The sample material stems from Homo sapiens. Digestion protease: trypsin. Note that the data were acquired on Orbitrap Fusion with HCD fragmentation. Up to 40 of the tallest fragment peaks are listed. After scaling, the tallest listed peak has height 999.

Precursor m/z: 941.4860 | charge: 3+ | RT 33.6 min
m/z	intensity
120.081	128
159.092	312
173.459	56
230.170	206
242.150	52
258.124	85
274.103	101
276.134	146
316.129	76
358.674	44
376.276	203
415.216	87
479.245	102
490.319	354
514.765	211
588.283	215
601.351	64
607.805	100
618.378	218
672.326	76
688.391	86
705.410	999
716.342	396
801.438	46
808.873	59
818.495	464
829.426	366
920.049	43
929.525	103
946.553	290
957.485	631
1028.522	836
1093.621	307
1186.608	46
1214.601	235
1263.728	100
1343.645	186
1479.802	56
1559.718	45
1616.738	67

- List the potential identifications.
    (+229.16)-DQDQLQAWESEGLFQISQNK(+229.16) | 0.99

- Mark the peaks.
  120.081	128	imm F
159.092	312	imm W
173.459	56	unknown
230.170	206	cleaved tag
242.150	52	QL internal
258.124	85	AW internal
274.103	101	SEG internal
276.134	146	FQ internal
316.129	76	WE internal
358.674	44	unknown
376.276	203	y1
415.216	87	unknown
479.245	102	unknown
490.319	354	y2
514.765	211	unknown
588.283	215	b3
601.351	64	y3-NH3
607.805	100	unknown
618.378	218	y3
672.326	76	unknown
688.391	86	unknown
705.410	999	y4
716.342	396	b4
801.438	46	unknown
808.873	59	unknown
818.495	464	y5
829.426	366	b5
920.049	43	unknown
929.525	103	y6-NH3
946.553	290	y6
957.485	631	b6
1028.522	836	b7
1093.621	307	y7
1186.608	46	a8
1214.601	235	b8
1263.728	100	y9
1343.645	186	b9
1479.802	56	y11
1559.718	45	b11
1616.738	67	b12

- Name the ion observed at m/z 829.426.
  m/z 829.426 is labelled b5, which refers to the first 5 residues (DQDQL), charge 1+.

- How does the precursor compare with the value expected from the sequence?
  That is an error of +2.6 ppm, since the calculated m/z is 941.4836.

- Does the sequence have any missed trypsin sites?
  No, none.

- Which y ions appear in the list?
  y1, y2, y3, y4, y5, y6, y7, y9 and y11.